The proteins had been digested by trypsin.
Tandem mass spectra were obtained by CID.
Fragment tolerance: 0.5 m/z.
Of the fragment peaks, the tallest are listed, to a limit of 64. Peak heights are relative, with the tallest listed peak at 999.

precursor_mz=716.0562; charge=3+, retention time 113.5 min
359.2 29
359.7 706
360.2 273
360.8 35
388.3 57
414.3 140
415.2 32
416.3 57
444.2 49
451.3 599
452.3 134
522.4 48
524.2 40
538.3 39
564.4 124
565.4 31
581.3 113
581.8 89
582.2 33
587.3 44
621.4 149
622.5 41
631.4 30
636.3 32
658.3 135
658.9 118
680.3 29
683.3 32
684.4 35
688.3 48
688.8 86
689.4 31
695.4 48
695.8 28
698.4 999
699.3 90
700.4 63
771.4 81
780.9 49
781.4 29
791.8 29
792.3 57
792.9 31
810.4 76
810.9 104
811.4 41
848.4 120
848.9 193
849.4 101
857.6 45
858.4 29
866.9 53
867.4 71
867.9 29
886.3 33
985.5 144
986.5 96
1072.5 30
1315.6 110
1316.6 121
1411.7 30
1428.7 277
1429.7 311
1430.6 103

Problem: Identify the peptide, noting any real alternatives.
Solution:
* SEGALELADVSNELPGLK(+304.21) (prob. 99%)

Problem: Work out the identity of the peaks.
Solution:
  359.7 y4++
  416.3 y5++
  451.3 y1
  452.3 y1 isotope
  564.4 y2
  565.4 y2 isotope
  581.3 y8++
  587.3 b6
  621.4 y3
  622.5 y3 isotope
  658.3 b13++
  688.8 y10++
  771.4 b8
  791.8 b16++
  848.9 b17++
  886.3 b9
  985.5 b10
  986.5 b10 isotope
  1072.5 b11
  1315.6 b13
  1411.7 b14-NH3
  1428.7 b14

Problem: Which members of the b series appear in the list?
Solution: b6, b8, b9, b10, b11, b13, b14, b16 and b17.

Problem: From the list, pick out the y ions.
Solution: y1, y2, y3, y4, y5, y8 and y10.